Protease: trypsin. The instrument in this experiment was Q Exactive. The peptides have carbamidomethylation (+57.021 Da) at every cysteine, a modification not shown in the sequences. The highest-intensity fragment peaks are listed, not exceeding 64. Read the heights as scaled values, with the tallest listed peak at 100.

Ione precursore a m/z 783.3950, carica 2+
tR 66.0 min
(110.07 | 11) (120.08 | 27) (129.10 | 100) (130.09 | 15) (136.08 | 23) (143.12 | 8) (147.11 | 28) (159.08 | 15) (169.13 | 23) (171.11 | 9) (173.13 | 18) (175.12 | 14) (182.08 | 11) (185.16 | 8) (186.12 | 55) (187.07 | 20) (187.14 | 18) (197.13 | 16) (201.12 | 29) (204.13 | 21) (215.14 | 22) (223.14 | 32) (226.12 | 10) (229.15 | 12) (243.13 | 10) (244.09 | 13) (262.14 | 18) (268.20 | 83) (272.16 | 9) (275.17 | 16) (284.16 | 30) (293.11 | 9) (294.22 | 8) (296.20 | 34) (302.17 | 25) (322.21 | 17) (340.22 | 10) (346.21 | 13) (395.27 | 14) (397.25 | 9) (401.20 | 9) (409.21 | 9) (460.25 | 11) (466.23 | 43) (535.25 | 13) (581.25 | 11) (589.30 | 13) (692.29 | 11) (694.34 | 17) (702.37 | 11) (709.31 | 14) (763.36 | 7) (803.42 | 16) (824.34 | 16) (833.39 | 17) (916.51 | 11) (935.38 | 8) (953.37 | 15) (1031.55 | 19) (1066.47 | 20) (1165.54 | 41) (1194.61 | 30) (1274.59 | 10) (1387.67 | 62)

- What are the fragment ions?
  147.11 is y1; 204.13 is y2; 275.17 is y3; 346.21 is y4; 460.25 is y5; 589.30 is y6; 702.37 is y7; 803.42 is y8; 916.51 is y9; 1031.55 is y10; 187.07 is b2; 244.09 is b3; 535.25 is b5; 763.36 is b7; 129.10 is y1-H2O; 130.09 is y1-NH3; 186.12 is y2-H2O; 1274.59 is b12-NH3; 159.08 is a2; 136.08 is Y immonium

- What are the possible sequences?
  * DAGKYDLTLENAAGK 0.99